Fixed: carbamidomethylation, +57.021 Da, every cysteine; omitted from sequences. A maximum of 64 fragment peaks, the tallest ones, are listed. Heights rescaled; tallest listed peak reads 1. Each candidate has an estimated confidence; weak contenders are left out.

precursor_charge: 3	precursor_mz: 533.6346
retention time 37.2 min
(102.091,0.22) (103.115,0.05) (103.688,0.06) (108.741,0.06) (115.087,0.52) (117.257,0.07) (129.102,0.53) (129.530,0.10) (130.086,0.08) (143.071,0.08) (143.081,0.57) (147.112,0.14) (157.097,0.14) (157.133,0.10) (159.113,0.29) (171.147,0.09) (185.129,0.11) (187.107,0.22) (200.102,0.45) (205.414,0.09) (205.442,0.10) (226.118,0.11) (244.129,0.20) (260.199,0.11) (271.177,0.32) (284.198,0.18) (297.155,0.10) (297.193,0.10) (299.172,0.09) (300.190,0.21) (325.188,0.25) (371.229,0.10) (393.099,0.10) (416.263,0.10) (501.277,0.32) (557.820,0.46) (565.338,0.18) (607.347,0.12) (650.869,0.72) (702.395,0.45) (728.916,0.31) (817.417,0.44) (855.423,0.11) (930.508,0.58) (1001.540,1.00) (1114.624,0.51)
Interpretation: AAGVSVIALDHGFTIK (0.99)
PTMs: none
Mass error: -0.5 ppm
Cleavages seen: 12 of 15
Observed mass: 1597.882 Da
Marked peaks:
115.09 → a2
129.10 → y1-H2O
130.09 → y1-NH3
143.08 → b2
147.11 → y1
157.10 → GV internal
157.13 → IA-CO internal
159.11 → VS-CO internal
185.13 → IA internal
187.11 → VS internal
200.10 → b3
226.12 → GVS-H2O internal
244.13 → GVS internal
260.20 → y2
271.18 → a4
284.20 → VIA internal
299.17 → b4
300.19 → SVI internal
371.23 → SVIA internal
501.28 → y9++
557.82 → y10++
565.34 → y5
607.35 → y11++
650.87 → y12++
702.40 → y6
728.92 → y14++
817.42 → y7
930.51 → y8
1001.54 → y9
1114.62 → y10

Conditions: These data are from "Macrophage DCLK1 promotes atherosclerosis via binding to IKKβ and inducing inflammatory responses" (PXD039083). The sample was obtained from Homo sapiens. The digesting enzyme was trypsin. Spectra from Q Exactive Plus, fragmentation method HCD.